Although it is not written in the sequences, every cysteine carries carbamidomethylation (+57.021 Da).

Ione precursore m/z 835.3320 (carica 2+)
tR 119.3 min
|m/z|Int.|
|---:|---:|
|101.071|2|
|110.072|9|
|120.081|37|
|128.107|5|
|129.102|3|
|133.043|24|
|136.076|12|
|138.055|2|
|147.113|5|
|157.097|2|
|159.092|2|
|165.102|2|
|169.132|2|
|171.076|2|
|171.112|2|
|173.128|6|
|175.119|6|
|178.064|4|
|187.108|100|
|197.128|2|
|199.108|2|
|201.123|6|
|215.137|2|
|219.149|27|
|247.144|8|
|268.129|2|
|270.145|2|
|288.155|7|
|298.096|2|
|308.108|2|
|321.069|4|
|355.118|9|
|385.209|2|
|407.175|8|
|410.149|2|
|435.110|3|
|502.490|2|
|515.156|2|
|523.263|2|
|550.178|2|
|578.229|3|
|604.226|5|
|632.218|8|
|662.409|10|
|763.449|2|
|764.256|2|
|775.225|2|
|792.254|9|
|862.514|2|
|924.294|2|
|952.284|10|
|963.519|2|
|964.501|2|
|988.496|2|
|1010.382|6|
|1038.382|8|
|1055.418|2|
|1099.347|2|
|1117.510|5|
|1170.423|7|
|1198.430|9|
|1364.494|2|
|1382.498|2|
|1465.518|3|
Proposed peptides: {"VFCCNYGHCPSTPA": 0.75, "something else": 0.25}
Matched peaks: y2 at 187.11, immonium F at 120.08, a2 at 219.15, immonium C(cam) at 133.04, immonium Y at 136.08, immonium H at 110.07, GHC internal at 355.12, b9 at 1198.43, b8 at 1038.38, b3 at 407.18, b2 at 247.14, y3 at 288.16, a9 at 1170.42, CC internal at 321.07, CCN internal at 435.11, HC internal at 298.10, TP internal at 199.11, y3-H2O at 270.15, b11 at 1382.50, b11-H2O at 1364.49, TP-CO internal at 171.11, FC internal at 308.11

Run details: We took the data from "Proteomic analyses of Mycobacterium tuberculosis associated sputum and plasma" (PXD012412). Species listed for the study: Mycobacterium tuberculosis and Homo sapiens. Proteins digested by filter-aided sample preparation (FASP) with trypsin; shotgun LC-MS/MS on an Ultimate 3000 nano-LC coupled to a Q Exactive mass spectrometer, data-dependent acquisition. Sample conditions: extract: FASP tryptic digest. The peptides come from proteins digested with trypsin. Precursors were fragmented using HCD; instrument: Q Exactive.